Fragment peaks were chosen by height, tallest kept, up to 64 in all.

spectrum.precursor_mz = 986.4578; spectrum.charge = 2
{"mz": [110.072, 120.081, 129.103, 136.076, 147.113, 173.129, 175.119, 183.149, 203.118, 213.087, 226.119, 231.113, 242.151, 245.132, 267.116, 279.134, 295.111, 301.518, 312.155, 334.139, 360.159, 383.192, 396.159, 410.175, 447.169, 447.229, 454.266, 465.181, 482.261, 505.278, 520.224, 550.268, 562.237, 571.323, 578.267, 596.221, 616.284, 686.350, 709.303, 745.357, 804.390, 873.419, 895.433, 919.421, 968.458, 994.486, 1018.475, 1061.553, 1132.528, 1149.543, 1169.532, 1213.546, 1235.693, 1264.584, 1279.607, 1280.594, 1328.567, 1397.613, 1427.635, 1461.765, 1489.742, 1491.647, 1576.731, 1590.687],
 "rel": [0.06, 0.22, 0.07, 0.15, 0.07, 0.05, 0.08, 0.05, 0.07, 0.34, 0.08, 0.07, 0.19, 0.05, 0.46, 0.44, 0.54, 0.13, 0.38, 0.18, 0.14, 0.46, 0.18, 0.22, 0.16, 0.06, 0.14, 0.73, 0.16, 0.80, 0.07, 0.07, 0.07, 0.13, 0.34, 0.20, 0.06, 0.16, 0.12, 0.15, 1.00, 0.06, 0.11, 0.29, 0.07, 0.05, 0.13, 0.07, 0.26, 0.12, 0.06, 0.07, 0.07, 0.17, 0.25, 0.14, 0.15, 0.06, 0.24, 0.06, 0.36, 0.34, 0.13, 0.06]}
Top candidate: M(+15.99)FTSPLFNVDPSDPNFK (confidence 0.99)
PTMs: oxidation on M1; Elemental formula: C90H130N20O28S; Measured neutral mass: 1970.901 Da; Order not shown by the fragments: M1-F2, P5-L6, N8-V9, P11-D13, P14-F16
Ion assignments:
mz,ion
120.081,immonium F
129.103,y1-H2O
147.113,y1
213.087,internal DP
231.113,b2-CH4SO
267.116,a2
295.111,b2
312.155,internal VDP
396.159,b3
465.181,b4-H2O
505.278,y4
562.237,b5-H2O
571.323,internal PLFNV
686.350,internal PLFNVD
804.390,y7
919.421,y8
1132.528,y10
1279.607,y11
1489.742,y13

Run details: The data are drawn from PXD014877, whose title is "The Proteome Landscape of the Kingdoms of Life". Conditions of this sample: organism: Gallus gallus; fraction: high-pH fraction 7. Digestion: trypsin. Instrument = Q Exactive; fragmentation = HCD.